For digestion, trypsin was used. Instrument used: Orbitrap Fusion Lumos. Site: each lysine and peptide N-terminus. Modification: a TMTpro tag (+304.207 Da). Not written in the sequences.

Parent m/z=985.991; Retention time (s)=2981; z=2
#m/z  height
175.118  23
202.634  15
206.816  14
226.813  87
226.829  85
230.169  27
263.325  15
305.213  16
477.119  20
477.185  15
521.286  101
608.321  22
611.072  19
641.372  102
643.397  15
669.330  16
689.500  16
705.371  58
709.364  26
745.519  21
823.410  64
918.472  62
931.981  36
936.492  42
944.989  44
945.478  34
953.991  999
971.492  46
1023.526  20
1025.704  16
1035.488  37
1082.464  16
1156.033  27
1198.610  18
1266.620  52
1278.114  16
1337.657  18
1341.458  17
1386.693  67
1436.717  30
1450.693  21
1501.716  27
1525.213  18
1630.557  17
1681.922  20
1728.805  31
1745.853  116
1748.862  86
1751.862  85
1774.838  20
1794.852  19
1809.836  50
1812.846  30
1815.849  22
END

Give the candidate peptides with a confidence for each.
TDSTNLSQDAVNM(ox)VR 99%

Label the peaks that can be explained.
175.118: y1
305.213: intact tag
521.286: b2
608.321: b3
641.372: y6-CH4SO
705.371: y6
709.364: b4
823.410: b5
936.492: b6
953.991: p-CH4SO^2+
971.492: y9-CH4SO
1023.526: b7
1035.488: y9
1198.610: y11-CH4SO
1266.620: b9
1337.657: b10
1386.693: y13-CH4SO
1436.717: b11
1450.693: y13
1501.716: y14-CH4SO

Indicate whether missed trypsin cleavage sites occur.
No missed sites.

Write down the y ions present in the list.
y1, y6, y9 and y13.